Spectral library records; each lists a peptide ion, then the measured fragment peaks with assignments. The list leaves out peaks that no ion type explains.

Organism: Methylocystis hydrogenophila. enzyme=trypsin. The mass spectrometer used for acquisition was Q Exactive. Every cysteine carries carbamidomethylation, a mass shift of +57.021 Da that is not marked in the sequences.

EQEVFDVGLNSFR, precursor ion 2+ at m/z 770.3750
```
[120.081, 11] "F immonium"
[171.113, 2] "internal GL"
[175.119, 9] "y1"
[201.124, 8] "internal EV-28"
[229.118, 5] "internal EV"
[230.114, 3] "a2"
[240.098, 70] "b2-18"
[241.082, 10] "b2-17"
[258.108, 24] "b2"
[263.103, 3] "internal FD"
[322.188, 4] "y2"
[357.176, 2] "internal QEV"
[362.172, 5] "internal VFD"
[369.141, 71] "b3-18"
[387.151, 23] "b3"
[409.221, 5] "y3"
[458.225, 2] "a4"
[468.209, 21] "b4-18"
[486.219, 4] "b4"
[491.215, 3] "internal EVFD"
[506.235, 3] "y4-17"
[523.263, 11] "y4"
[615.277, 3] "b5-18"
[636.349, 7] "y5"
[676.337, 3] "y6-17"
[693.368, 68] "y6"
[696.846, 2] "y12-18^2"
[730.306, 2] "b6-18"
[775.406, 2] "y7-17"
[792.435, 42] "y7"
[890.440, 2] "y8-17"
[907.463, 52] "y8"
[1036.523, 2] "y9-18"
[1037.501, 4] "y9-17"
[1054.531, 100] "y9"
[1153.601, 31] "y10"
[1264.633, 4] "y11-18"
[1282.645, 30] "y11"
```
Confidence: secure